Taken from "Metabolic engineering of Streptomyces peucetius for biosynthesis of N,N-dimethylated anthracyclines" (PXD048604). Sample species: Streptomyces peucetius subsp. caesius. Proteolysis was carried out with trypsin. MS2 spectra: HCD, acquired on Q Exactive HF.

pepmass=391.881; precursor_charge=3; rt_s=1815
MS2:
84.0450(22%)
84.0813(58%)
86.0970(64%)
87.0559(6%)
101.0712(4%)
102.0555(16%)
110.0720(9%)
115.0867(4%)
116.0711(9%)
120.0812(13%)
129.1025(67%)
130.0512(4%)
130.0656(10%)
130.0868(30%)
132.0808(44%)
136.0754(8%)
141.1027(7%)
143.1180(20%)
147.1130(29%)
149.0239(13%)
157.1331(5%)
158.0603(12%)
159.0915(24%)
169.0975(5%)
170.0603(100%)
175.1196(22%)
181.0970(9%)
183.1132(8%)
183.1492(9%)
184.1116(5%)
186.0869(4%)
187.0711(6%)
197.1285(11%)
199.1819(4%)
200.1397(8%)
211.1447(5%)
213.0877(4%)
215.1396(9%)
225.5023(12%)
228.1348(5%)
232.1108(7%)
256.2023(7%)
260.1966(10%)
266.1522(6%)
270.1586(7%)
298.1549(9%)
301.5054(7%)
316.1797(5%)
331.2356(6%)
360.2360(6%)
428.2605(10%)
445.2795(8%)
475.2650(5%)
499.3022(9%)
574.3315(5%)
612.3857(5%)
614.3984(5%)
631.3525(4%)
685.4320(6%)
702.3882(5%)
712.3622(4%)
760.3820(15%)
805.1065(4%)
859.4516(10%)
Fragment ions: {"147.1130": "y1+", "260.1966": "y2+", "331.2356": "y3+", "445.2795": "y4+", "760.3820": "y7+", "859.4516": "y8+", "129.1025": "y1-H2O+", "130.0868": "y1-NH3+", "298.1549": "b2-NH3+", "84.0450": "Imm-E-H2O", "84.0813": "Imm-K-NH3", "86.0970": "Imm-L/I", "87.0559": "Imm-N", "102.0555": "Imm-E", "159.0915": "Imm-W"}
Ranked matches:
#1 WKVGEENALK 0.99
Modifications: none
Theoretical neutral mass: 1172.6190 Da
Bond coverage: 6 of 9
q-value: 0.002
From protein: Cob(I)yrinic acid a,c-diamide adenosyltransferase (cobO, A0ABY6I384)
Protein positions: 64-73
Taxon: Streptomyces peucetius